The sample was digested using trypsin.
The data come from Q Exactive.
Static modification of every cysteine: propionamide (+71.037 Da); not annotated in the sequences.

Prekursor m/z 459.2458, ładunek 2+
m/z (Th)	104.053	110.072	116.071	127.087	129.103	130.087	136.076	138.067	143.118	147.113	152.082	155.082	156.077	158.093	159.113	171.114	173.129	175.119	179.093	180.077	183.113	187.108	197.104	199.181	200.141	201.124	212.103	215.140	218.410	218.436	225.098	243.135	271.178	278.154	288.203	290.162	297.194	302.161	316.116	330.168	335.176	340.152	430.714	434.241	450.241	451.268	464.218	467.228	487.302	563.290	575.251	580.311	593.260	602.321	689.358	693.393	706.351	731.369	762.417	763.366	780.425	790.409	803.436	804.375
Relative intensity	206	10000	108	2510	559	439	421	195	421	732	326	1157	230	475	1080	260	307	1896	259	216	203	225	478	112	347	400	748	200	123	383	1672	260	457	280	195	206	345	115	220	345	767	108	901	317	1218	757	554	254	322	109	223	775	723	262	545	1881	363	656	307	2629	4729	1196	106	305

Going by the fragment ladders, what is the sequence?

The precursor appears at m/z 459.2458 with charge 2+; its neutral mass is 916.477 Da.

Here is the y series, read from the C-terminus and starting from water plus a proton (19.018):
y1 175.119: +156.101 = R
y2 288.203: +113.084 = L/I
y3 451.268: +163.065 = Y
y4 580.311: +129.043 = E
y5 693.393: +113.082 = L/I
y6 780.425: +87.032 = S
Between the last y ion and the whole peptide (MH+): 137.06 = H

Reading from the N-terminal end, the b series starts at a proton (1.007):
b2 225.098: +224.091 = a gap that may be H + S (this step gives no order)
b4 467.228: +242.130 = a gap that may be E + L/I, or K + N (this step gives no order)
Between the last b ion and the whole peptide (MH+ - H2O): 432.25 = a gap that this step does not resolve

The peptide HSIEYLR is the match, with a theoretical mass of 916.477 Da. Note that the steps do not separate L from I.

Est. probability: 99%
Fragment ions: imm(H) at 110.072; imm(Y) at 136.076; y1-NH3 at 158.093; SI-CO internal at 173.129; y1 at 175.119; SI-H2O internal at 183.113; a2 at 197.104; SI internal at 201.124; IE-CO internal at 215.140; b2 at 225.098; IE internal at 243.135; y2-NH3 at 271.178; y2 at 288.203; SIE internal at 330.168; y3-NH3 at 434.241; parent-H2O(2+) at 450.241; y3 at 451.268; b4 at 467.228; y4-NH3 at 563.290; y4 at 580.311; y5 at 693.393; y6-H2O at 762.417; y6 at 780.425
Probably mixed in: GPGLEEGMK (2+), giving y1 at 147.113; b2 at 155.082; b3 at 212.103; y2 at 278.154; y3 at 335.176; y4 at 464.218; y5 at 593.260; y7 at 763.366